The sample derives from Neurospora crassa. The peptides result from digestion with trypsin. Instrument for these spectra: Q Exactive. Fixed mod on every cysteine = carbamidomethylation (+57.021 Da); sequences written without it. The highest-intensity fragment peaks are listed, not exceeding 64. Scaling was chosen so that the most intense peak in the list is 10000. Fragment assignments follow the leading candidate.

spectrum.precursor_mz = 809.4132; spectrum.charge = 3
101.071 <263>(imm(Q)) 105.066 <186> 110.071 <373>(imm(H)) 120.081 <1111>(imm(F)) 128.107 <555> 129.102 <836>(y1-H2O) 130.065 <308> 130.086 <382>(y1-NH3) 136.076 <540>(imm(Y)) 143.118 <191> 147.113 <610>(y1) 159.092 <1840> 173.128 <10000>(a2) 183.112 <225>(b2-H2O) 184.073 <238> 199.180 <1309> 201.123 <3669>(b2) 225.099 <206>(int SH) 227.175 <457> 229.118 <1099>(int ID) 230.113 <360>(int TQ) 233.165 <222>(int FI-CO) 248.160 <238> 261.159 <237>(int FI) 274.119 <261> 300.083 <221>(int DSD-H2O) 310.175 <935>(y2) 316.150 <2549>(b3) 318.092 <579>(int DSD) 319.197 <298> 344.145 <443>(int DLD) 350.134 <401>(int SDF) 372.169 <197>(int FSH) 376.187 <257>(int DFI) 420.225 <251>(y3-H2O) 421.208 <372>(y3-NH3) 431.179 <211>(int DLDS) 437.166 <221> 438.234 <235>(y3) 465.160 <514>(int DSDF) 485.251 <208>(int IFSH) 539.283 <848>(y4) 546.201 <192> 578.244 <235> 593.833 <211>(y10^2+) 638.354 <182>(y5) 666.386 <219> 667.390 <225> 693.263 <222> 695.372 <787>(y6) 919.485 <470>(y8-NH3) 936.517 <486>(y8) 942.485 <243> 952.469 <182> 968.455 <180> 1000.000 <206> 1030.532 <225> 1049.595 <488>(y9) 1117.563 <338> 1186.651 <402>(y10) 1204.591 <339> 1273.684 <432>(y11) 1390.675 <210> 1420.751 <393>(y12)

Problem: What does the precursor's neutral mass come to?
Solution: Multiplying (m/z − 1.00728) by 3 gives a neutral mass of 2425.218 Da.

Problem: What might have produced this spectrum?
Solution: SIDLDSDFIFSHIQLGVTQYK
Reliability: 0.99
Also possible: nothing close

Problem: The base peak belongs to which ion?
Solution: m/z: 173.128 | Ion: a2 | Description: the first 2 residues (SI), charge 1+, minus CO

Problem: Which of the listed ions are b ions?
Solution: b2 and b3.